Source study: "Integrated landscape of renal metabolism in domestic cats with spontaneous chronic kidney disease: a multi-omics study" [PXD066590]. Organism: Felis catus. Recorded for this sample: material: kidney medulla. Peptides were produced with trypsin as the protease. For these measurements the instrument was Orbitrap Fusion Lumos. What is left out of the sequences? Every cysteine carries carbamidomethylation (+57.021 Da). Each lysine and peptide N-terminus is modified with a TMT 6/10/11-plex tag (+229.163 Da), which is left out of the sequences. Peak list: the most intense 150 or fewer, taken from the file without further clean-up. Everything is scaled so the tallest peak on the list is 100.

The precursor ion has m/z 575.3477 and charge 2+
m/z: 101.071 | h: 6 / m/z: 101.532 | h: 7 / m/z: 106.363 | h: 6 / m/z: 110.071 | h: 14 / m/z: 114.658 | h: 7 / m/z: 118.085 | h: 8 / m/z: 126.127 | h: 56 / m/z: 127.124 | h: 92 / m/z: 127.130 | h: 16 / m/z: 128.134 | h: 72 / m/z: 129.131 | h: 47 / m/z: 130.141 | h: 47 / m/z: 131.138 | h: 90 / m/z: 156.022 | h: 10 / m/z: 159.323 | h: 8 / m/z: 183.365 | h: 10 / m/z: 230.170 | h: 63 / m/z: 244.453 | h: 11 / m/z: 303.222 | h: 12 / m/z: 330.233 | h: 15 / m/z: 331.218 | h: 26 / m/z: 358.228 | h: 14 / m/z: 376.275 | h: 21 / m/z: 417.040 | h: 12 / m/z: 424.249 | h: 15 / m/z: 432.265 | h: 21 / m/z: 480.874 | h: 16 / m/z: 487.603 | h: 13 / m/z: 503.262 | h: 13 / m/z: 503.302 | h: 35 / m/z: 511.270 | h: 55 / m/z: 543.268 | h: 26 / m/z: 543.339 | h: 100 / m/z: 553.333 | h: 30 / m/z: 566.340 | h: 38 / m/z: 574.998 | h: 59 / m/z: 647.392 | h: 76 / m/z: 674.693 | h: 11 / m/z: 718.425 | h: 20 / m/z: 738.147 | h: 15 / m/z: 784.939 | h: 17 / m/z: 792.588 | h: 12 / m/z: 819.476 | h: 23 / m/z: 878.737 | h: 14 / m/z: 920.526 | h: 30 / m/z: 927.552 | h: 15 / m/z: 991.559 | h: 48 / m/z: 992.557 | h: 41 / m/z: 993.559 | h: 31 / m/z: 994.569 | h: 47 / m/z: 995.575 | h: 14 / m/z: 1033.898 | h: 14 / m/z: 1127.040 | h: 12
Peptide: TTAPSSK
Confidence: fairly high, 90%
Next best: n/a
Mods: only the fixed ones; Precursor mass error: +0.1 ppm; Matched intensity: 49%; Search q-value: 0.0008; From protein: Calpastatin (CAST, A0ABI7WUM1); Location: 764-770; Protein's organism: Felis catus; Measured neutral mass: 1148.681 Da; Residues the ladder does not order: P4-S6
Annotation: tag reporter (126.13); tag reporter (127.12); tag reporter (127.13); tag reporter (128.13); tag reporter (129.13); tag reporter (130.14); tag reporter (131.14); tag ion (230.17); a1 (303.22); b1 (331.22); y1 (376.28); b2 (432.27); b3 (503.30); parent-18^2 (566.34); y4 (647.39); y5 (718.43); y6 (819.48)